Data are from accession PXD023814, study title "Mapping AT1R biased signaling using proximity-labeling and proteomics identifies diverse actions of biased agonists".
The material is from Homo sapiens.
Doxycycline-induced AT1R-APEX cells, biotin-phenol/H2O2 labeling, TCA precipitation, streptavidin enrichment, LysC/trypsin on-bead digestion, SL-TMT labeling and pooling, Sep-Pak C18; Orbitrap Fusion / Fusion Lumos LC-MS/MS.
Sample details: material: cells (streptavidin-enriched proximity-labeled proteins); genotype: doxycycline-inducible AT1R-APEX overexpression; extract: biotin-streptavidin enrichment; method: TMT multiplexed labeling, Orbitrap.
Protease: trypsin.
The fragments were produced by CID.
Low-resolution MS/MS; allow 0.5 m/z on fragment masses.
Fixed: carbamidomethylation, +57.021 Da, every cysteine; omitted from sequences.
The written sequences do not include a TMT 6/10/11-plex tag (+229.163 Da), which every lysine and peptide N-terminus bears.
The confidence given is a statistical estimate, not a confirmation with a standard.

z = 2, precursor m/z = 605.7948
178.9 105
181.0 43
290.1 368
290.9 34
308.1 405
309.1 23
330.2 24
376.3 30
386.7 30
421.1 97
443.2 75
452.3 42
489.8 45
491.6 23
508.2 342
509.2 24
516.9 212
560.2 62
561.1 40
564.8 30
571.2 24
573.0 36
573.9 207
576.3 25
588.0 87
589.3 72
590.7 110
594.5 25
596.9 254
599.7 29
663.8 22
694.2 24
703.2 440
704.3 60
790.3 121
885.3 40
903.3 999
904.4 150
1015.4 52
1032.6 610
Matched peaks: {"y1+": 178.9, "y2-H2O+": 290.1, "y2+": 308.1, "y3+": 421.1, "y4+": 508.2, "y4+ isotope": 509.2, "a4+": 576.3, "y5-H2O+": 589.3, "parent-H2O++": 596.9, "y6+": 694.2, "b5+": 703.2, "b5+ isotope": 704.3, "b6+": 790.3, "b7-H2O+": 885.3, "b7+": 903.3, "b7+ isotope": 904.4, "b8+": 1032.6}
Rank 1: EGTSVSLEC
Reliability: uncertain, 50%
Also possible: EGTSVSIEC - uncertain, 50%
I/L variants: identical fragment masses.